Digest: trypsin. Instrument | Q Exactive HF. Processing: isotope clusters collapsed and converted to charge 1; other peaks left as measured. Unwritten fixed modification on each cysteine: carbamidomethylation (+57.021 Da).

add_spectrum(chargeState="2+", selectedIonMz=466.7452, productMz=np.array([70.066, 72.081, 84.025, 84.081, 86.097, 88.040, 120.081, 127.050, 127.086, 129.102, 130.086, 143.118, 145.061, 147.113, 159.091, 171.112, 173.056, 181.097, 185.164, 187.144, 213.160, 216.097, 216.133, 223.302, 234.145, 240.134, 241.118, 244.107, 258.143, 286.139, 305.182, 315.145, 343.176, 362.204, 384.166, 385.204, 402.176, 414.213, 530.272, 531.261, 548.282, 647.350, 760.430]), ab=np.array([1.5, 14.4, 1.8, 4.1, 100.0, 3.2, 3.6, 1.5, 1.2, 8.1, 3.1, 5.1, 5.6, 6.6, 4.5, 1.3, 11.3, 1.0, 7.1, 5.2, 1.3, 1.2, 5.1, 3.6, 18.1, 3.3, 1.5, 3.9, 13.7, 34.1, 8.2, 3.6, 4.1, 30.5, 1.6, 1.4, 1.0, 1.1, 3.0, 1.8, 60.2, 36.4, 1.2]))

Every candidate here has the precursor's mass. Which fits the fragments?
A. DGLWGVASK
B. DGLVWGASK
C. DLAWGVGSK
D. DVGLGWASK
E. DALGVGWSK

B; DGLVWGASK.

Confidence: 99%
Ions assigned:
V immonium 72.081
K-NH3 immonium 84.081
L/I immonium 86.097
a1 88.040
y1-H2O 129.102
y1-NH3 130.086
int(GL-CO) 143.118
a2 145.061
y1 147.113
W immonium 159.091
int(GL) 171.112
b2 173.056
int(LV-CO) 185.164
int(LV) 213.160
int(GAS) 216.097
y2-H2O 216.133
y2 234.145
int(WG) 244.107
a3 258.143
b3 286.139
y3 305.182
int(WGA) 315.145
int(VWG) 343.176
y4 362.204
b4 385.204
int(WGAS) 402.176
int(VWGA) 414.213
y5-H2O 530.272
y5-NH3 531.261
y5 548.282
y6 647.350
y7 760.430